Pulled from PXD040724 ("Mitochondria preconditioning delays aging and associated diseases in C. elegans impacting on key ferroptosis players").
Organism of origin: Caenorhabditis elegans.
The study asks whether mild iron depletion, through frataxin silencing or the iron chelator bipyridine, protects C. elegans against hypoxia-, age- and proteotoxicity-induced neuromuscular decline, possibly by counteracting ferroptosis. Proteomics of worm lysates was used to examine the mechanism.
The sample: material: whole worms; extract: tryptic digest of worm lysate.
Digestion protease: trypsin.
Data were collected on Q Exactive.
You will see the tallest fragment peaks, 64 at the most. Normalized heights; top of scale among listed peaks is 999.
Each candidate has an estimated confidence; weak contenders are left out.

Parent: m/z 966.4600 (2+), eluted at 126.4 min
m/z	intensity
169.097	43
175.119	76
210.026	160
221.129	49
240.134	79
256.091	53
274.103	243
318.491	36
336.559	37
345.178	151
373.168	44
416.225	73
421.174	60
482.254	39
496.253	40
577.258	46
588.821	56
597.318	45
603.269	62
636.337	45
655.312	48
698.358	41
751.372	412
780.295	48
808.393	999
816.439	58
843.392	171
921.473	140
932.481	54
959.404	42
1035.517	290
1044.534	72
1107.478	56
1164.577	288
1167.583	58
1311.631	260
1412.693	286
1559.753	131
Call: GTDVFTFENIGPGTYSAR
Estimated probability: 0.99
Next best: -
Formula: C86H126N22O29; Theoretical neutral mass: 1930.9061 Da; Mass error: -0.3 ppm; Explained intensity: 73%; Cleavages seen: 11 of 17; Protein: Nicotinic receptor-associated protein 4 (nra-4, H2KYE0); Precursor neutral mass: 1930.905 Da; Residues the ladder does not order: G1-D3, P12-T14, Y15-A17
Peak assignments:
169.097	43	?
175.119	76	y1
210.026	160	?
221.129	49	?
240.134	79	?
256.091	53	b3-H2O
274.103	243	b3
318.491	36	?
336.559	37	?
345.178	151	a4
373.168	44	b4
416.225	73	?
421.174	60	?
482.254	39	?
496.253	40	y4
577.258	46	int. PGTYSA
588.821	56	?
597.318	45	?
603.269	62	b6-H2O
636.337	45	?
655.312	48	?
698.358	41	?
751.372	412	y7
780.295	48	?
808.393	999	y8
816.439	58	?
843.392	171	?
921.473	140	y9
932.481	54	?
959.404	42	?
1035.517	290	y10
1044.534	72	?
1107.478	56	b10-NH3
1164.577	288	y11
1167.583	58	?
1311.631	260	y12
1412.693	286	y13
1559.753	131	y14